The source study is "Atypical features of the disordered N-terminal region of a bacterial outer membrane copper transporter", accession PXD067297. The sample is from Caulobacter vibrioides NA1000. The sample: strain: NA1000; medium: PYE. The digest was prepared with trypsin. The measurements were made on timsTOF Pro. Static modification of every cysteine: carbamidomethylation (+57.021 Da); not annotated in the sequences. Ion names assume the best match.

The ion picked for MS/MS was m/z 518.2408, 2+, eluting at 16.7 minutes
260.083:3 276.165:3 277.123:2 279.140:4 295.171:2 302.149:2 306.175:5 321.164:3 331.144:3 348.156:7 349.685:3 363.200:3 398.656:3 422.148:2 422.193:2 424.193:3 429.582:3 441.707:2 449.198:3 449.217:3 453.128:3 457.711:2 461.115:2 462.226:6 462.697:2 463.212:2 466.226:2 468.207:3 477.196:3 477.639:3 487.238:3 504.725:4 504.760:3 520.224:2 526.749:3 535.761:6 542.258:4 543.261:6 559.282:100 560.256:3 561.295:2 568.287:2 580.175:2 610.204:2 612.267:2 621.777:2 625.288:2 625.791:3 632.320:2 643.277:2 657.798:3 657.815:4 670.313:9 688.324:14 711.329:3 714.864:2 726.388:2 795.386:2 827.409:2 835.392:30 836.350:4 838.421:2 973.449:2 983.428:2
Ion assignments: 559.282: y5 | 835.392: y7 | 688.324: y6 | 670.313: y6-H2O | 348.156: b3 | 462.226: y4 | 542.258: y5-NH3 | 276.165: y2 | 449.198: a4 | 477.196: b4
Sequence: EAFEPGETR - 99%
Modified residues: none
Calculated mass: 1034.4669 Da
Precursor error: +0.2 ppm
Protein match: Amino acid efflux permease (CCNA_00488, A0A0H3C6Z1)
Location: 97-105
Organism: Caulobacter vibrioides
Precursor neutral mass: 1034.467 Da
Order not fixed by the main ion series: E1-A2, G6-E7, T8-R9